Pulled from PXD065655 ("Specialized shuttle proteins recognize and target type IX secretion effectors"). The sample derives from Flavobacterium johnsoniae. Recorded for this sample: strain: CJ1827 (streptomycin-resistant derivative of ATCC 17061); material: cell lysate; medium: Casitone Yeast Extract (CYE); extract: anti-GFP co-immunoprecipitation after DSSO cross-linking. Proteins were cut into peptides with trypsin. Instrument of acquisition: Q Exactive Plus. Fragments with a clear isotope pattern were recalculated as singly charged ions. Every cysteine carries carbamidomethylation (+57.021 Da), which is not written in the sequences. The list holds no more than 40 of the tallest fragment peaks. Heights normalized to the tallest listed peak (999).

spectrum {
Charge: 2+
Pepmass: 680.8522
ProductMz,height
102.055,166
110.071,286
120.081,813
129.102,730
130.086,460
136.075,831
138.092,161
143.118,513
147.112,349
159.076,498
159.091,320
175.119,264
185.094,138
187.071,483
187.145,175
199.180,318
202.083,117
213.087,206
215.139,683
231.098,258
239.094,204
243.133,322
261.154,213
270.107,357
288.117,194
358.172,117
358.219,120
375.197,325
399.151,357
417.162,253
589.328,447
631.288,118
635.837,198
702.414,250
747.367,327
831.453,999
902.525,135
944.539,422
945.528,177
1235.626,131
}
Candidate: DATEIEITLNNK
Confidence: high, 99%
Elemental formula: C57H97N15O23; Theoretical neutral mass: 1359.6882 Da; Error: +1.2 ppm; Bond coverage: 9 of 11; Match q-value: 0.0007; From protein: Do/DeqQ family serine protease (SAMN05444388_102658, A0A1M5JSQ4); Location: 125-136; Residues the ladder does not order: D1-A2, T8-L9
Fragment ions: y1 +K 147.112, y2 +N 261.154, y3 +N 375.197, y5 +TL 589.328, y6 +I 702.414, y7 +E 831.453, y8 +I 944.539, b2 +DA 187.071, b3 +T 288.117, b4 +E 417.162, y1-H2O 129.102, y1-NH3 130.086, y3-NH3 358.172, b3-H2O 270.107, b4-H2O 399.151, a2 159.076, IT-CO internal 187.145, TE-H2O internal 213.087, IT internal 215.139, TE internal 231.098, EI internal 243.133, imm E 102.055